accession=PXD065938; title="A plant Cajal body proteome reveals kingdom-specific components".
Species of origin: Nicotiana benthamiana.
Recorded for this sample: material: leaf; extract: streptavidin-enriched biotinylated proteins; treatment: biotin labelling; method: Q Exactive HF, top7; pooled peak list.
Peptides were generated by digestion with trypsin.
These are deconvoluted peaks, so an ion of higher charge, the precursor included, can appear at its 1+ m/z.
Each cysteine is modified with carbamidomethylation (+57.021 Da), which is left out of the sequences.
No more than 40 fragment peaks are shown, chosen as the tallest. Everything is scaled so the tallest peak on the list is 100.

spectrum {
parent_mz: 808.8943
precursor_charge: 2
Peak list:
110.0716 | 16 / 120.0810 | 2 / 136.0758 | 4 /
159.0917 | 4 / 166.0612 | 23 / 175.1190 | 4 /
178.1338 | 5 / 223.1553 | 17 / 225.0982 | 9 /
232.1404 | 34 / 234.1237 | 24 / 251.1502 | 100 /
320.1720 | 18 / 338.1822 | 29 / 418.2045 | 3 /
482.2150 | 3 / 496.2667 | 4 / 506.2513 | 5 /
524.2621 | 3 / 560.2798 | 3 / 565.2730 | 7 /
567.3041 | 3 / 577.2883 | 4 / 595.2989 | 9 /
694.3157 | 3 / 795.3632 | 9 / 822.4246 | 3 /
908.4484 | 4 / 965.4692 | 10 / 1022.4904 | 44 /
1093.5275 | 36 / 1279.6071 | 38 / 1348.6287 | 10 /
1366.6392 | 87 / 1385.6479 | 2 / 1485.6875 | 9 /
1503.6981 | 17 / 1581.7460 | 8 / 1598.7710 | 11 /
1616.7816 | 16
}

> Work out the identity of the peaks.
{"imm(H)": 110.07, "imm(F)": 120.08, "imm(W)": 159.09, "y_1": 175.12, "a_2": 223.16, "internal HS": 225.10, "y_2": 232.14, "b_2": 251.15, "b_3-H2O": 320.17, "b_3": 338.18, "y_4": 418.20, "internal HSWA": 482.22, "a_4": 496.27, "b_4-H2O": 506.25, "b_4": 524.26, "y_5": 565.27, "a_5": 567.30, "b_5-H2O": 577.29, "b_5": 595.30, "y_6": 694.32, "y_7": 795.36, "b_8": 822.42, "y_8": 908.45, "y_9": 965.47, "y_10": 1022.49, "y_11": 1093.53, "y_12": 1279.61, "y_13-H2O": 1348.63, "y_13": 1366.64, "b_13": 1385.65, "y_14-H2O": 1485.69, "y_14": 1503.70, "parent": 1616.78}

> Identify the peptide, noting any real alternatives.
LHSWAGGLTEFADGR (high, 99%)

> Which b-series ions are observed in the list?
b2, b3, b4, b5, b8 and b13.

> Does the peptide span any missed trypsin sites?
Missed sites: 0.